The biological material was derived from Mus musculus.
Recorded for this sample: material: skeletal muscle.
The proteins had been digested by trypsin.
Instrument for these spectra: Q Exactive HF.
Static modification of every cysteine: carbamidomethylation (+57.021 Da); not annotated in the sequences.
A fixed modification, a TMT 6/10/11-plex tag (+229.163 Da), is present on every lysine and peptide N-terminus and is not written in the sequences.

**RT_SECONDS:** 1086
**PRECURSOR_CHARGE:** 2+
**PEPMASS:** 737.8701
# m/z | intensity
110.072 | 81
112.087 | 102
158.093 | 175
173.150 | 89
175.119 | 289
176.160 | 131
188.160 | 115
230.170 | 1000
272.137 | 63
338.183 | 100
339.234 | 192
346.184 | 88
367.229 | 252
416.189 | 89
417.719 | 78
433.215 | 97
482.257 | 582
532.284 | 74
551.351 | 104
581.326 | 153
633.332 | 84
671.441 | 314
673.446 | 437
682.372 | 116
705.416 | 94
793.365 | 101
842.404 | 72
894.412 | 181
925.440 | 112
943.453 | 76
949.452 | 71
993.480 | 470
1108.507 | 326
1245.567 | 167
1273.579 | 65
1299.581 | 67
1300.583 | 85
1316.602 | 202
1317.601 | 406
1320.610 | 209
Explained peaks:
175.119 → y1
346.184 → y4
433.215 → y5
532.284 → y6
633.332 → y7
793.365 → y8
894.412 → y9
993.480 → y10
1108.507 → y11
367.229 → b1
482.257 → b2
581.326 → b3
682.372 → b4
842.404 → b5
943.453 → b6
158.093 → y1-NH3
272.137 → y3-NH3
416.189 → y5-NH3
925.440 → b6-H2O
339.234 → a1
110.072 → imm H
112.087 → imm R-NH3
230.170 → tag ion
Rank 1: HDVTCTVSGGGR, probability 99%
Calculated monoisotopic mass: 1473.7197 Da; Precursor mass error: +4.0 ppm; Observed mass: 1473.726 Da